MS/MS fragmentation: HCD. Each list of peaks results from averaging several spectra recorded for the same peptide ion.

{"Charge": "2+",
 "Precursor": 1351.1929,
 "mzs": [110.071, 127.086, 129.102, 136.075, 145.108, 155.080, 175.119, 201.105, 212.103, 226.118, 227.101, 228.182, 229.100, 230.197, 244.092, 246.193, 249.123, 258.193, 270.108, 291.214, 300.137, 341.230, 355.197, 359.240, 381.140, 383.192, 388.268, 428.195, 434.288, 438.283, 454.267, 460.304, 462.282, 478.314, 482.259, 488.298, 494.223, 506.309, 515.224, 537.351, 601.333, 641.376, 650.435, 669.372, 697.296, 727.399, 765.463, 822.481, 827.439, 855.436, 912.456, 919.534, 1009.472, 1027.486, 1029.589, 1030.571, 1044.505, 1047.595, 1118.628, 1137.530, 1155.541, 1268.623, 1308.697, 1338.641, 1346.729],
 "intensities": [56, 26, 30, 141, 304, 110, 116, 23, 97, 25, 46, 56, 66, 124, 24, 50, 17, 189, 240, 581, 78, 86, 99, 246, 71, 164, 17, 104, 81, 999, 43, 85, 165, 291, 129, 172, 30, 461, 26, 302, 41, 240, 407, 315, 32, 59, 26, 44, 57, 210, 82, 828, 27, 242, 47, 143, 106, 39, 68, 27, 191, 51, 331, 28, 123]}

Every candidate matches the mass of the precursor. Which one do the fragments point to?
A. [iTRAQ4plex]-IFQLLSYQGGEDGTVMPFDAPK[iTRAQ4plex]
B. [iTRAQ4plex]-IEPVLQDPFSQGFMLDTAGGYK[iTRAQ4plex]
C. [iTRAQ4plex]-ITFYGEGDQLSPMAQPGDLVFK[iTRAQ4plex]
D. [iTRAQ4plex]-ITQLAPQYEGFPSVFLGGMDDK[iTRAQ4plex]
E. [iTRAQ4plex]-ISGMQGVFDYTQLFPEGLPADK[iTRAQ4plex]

Answer: C
Matched b and y ions: 3 for A, 4 for B, 19 for C, 3 for D and 2 for E.

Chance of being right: 99%
Explained peaks: y1 (291.214), y2 (438.283), y3 (537.351), y4 (650.435), y5 (765.463), y6 (822.481), y7 (919.534), y8 (1047.595), y9 (1118.628), y11 (1346.729), b1 (258.193), b2 (359.240), b3 (506.309), b4 (669.372), b6 (855.436), b7 (912.456), b8 (1027.486), b9 (1155.541), b10 (1268.623), y8-H2O (1029.589), y8-NH3 (1030.571), b2-H2O (341.230), b3-H2O (488.298), b8-H2O (1009.472), b9-H2O (1137.530), b11-NH3 (1338.641), a1 (230.197), a3 (478.314), a4 (641.376), a6 (827.439), PG-CO internal (127.086), PG internal (155.080), PM-CO internal (201.105), QP internal (226.118), PM internal (229.100), DQ internal (244.092), TF internal (249.123), PGD internal (270.108), PMA internal (300.137), PGDL internal (383.192), PMAQ internal (428.195), PGDLV internal (482.259), imm Y (136.075), tag ion (145.108)